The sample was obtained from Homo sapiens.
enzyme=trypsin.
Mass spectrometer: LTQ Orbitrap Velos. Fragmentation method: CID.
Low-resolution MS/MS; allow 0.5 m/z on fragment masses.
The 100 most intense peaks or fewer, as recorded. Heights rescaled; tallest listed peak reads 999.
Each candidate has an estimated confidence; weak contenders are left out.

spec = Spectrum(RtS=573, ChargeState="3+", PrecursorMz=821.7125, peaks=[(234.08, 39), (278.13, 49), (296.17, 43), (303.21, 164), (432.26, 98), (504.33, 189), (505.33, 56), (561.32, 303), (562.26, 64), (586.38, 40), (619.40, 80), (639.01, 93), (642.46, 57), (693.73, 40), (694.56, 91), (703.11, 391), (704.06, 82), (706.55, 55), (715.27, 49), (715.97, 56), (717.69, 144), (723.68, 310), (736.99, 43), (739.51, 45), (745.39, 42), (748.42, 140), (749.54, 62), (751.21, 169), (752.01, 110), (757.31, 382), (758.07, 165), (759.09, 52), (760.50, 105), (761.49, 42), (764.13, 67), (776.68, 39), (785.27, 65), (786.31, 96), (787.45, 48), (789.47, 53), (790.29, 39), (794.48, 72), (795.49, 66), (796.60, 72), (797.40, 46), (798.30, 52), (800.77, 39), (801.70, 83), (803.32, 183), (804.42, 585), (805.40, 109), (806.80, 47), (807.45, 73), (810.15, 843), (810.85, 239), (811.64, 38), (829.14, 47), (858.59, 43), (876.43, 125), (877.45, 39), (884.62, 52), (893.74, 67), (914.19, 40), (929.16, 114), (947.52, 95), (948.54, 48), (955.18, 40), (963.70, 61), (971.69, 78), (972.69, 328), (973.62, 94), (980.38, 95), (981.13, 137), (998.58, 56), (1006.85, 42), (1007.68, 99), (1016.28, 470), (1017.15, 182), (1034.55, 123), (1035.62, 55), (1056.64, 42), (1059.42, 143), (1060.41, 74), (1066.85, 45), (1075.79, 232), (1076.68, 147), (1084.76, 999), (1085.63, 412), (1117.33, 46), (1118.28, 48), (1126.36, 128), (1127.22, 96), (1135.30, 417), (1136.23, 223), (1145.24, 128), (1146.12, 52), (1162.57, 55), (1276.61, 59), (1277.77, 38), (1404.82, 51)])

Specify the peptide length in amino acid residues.
It has 22 residues.

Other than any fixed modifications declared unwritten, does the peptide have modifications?
No modifications to list.

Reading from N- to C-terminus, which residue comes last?
Arginine (R)

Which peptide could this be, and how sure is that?
GHTHSSAEHDKNQSAKEDVTER
Posterior probability: 99%

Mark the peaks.
y_4 (504.33), y_5 +D (619.40), y_6 +E (748.42), y_7 +K (876.43), y_8 +A (947.52), y_9 +S (1034.55), y_10 +Q (1162.57), y_11 +N (1276.61), y_11 2+ (639.01), y_12 +K (1404.82), y_12 2+ (703.11), y_13 2+ +D (760.50), y_14 2+ +H (829.14), y_15 2+ +E (893.74), y_16 2+ +A (929.16), y_17 2+ +S (972.69), y_18 2+ +S (1016.28), y_19 2+ +H (1084.76), y_19 3+ (723.68), y_20 2+ +T (1135.30), y_20 3+ (757.31), b_3 +GHT (296.17), b_8 (807.45), b_10 +HD (1059.42), b_15 2+ (794.48), b_18 2+ +KED (980.38), b_21 2+ +VTE (1145.24), b_3-H2O (278.13), y_4 isotope (505.33), y_6 isotope (749.54), y_7 isotope (877.45), y_8 isotope (948.54), y_9 isotope (1035.62), b_10 isotope (1060.41), y_11 isotope (1277.77)